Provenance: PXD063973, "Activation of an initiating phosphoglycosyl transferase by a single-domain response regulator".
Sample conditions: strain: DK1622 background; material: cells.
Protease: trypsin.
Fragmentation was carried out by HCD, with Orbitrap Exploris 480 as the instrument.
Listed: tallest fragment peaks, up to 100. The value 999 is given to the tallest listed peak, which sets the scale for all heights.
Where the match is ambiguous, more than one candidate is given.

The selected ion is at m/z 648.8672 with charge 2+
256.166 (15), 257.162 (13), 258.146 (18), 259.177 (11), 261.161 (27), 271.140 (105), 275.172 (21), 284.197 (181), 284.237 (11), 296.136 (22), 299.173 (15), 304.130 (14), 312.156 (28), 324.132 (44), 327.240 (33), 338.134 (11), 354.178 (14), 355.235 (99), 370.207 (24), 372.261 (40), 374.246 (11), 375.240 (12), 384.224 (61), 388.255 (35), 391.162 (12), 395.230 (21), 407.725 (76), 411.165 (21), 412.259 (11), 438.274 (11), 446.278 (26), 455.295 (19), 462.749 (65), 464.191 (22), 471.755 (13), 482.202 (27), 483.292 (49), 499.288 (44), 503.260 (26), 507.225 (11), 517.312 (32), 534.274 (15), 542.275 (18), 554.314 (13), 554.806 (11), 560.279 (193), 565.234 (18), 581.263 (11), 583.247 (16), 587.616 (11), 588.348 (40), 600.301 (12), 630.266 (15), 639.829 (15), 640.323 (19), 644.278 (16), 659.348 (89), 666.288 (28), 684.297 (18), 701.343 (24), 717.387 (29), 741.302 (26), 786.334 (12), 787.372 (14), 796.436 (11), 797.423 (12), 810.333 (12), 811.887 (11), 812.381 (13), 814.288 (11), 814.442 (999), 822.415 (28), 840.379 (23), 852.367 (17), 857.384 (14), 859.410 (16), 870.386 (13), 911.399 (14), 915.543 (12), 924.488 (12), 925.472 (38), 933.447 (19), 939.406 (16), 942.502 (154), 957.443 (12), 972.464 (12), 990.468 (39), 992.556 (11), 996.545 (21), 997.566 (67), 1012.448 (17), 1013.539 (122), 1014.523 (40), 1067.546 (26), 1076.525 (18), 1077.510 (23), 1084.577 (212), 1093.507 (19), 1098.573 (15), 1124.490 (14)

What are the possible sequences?
LVAAQPEAAASLR (prob. 0.99)

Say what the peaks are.
- internal AAQ, 271.14
- b3, 284.20
- a4, 327.24
- b4, 355.24
- internal VAAQ, 370.21
- y3, 375.24
- y8^2, 407.73
- y4, 446.28
- a5, 455.30
- y9-H2O^2, 462.75
- y9^2, 471.76
- b5, 483.29
- y5, 517.31
- y11-NH3^2, 534.27
- y6, 588.35
- y7, 717.39
- y8-H2O, 796.44
- y8-NH3, 797.42
- y8, 814.44
- y9-H2O, 924.49
- y9-NH3, 925.47
- y9, 942.50
- y10, 1013.54
- y11-NH3, 1067.55
- y11, 1084.58

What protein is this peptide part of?
Kinesin (MXAN_3009, Q1D805), residues 239 to 251.

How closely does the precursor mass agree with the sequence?
Compared with the calculated m/z (648.8672), the error amounts to +0.1 ppm.